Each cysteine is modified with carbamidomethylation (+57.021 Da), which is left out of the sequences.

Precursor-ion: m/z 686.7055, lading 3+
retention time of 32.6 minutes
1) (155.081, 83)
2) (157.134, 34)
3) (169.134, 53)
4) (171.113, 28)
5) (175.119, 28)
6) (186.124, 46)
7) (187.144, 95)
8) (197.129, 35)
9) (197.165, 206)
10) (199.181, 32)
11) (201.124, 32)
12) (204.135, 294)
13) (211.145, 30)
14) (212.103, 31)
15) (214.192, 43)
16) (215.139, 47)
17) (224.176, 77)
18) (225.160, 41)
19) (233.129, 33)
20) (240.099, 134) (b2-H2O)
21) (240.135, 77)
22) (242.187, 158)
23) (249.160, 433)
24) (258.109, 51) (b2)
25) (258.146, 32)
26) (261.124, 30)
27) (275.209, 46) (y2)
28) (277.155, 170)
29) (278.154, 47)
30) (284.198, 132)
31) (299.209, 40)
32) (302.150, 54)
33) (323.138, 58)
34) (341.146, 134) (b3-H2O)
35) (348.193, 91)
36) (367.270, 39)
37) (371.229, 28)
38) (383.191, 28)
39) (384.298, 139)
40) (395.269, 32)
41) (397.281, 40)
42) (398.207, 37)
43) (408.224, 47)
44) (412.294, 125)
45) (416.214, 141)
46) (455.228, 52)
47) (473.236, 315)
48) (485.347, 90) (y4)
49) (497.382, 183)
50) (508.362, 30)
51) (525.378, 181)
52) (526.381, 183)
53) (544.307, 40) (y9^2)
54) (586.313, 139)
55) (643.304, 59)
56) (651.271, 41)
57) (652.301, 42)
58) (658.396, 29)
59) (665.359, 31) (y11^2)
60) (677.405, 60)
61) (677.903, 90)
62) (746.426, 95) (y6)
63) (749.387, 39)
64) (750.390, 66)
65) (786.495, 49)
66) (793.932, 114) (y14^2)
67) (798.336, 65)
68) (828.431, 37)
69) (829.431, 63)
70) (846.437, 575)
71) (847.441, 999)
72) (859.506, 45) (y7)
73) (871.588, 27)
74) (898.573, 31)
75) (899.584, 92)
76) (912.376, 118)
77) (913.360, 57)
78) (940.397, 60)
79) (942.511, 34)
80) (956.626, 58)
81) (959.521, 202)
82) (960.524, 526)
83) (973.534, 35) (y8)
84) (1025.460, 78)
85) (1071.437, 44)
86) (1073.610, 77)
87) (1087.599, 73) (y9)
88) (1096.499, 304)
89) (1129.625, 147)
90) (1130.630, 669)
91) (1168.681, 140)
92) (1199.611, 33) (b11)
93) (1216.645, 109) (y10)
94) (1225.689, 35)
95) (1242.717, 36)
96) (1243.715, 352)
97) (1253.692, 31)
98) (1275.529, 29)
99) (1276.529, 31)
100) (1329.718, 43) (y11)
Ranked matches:
* EQTIGSLIENNICTPIKK, probability 0.90
Chemical formula: C88H152N24O30S
Explained intensity: 10%
Bond coverage: 10 of 17
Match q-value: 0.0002
Observed mass: 2057.095 Da
Looks chimeric with: KLGILPYLGPDGK, charge 2, m/z 685.91; its peaks: y2 204.135, b2 242.187, b3 299.209, b4 412.294, y4 416.214, y5 473.236, b5 525.378, y7 749.387, y8 846.437, b8 898.573, y9 959.521, y11 1129.625, y12 1242.717

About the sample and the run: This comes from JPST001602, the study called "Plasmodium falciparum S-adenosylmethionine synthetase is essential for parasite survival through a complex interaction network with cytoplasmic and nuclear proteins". Recorded for this sample: organism: Plasmodium falciparum; strain: NF54; extract: streptavidin pull-down of biotinylated proteins; method: nanoLC-MS/MS Orbitrap Exploris 480 DDA positive mode. Digested with trypsin. Fragmented using HCD.